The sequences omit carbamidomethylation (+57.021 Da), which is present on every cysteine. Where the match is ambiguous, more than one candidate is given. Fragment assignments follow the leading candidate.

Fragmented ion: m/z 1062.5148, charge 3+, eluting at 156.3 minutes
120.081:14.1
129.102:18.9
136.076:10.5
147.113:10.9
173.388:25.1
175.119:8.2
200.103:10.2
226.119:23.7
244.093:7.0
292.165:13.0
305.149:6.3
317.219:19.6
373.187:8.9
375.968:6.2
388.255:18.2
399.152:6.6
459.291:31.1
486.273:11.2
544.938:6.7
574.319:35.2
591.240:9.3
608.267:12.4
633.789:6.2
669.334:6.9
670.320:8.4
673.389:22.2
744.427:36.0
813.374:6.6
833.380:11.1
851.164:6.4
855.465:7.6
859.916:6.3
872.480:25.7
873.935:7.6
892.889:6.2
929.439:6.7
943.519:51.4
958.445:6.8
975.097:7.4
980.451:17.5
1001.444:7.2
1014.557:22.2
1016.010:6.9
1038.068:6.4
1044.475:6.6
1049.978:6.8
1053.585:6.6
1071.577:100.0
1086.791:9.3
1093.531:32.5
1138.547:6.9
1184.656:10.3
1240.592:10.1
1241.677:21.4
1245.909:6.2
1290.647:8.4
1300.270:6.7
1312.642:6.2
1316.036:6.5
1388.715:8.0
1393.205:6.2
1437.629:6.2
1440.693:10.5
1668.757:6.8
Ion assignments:
147.113: y1 +K
317.219: y3 +GL
388.255: y4 +A
459.291: y5 +A
574.319: y6 +D
673.389: y7 +V
744.427: y8 +A
872.480: y9 +Q
943.519: y10 +A
1014.557: y11 +A
1071.577: y12 +G
1184.656: y13 +L
1241.677: y14 +G
1388.715: y15 +M(ox)
292.165: b2 +YK
608.267: b5 +SDN
833.380: b7 +PQ
980.451: b8 +F
1093.531: b9 +I
1240.592: b10 +F
1668.757: b14
1001.444: b17 2+ +EM(ox)G
129.102: y1-H2O
855.465: y9-NH3
1053.585: y12-H2O
929.439: y19-NH3 2+
591.240: b5-NH3
200.103: int(AQ)
226.119: int(PQ)
373.187: int(PQF)
486.273: int(PQFI)
120.081: Imm-F
136.076: Imm-Y
Candidate peptides:
* YKSDNPQFIFAQNDEM(ox)GLGAAQAVDAAGLK | high
Molecular formula: C139H213N37O47S | Monoisotopic mass: 3184.5135 Da | Error: +2.8 ppm | Explained intensity: 73% | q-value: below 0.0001 | Neutral mass: 3184.523 Da

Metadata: Sample conditions: organism: human gut microbiota; material: fecal microbes (stool). Digested with trypsin. Instrument: Orbitrap Fusion; fragmentation: HCD.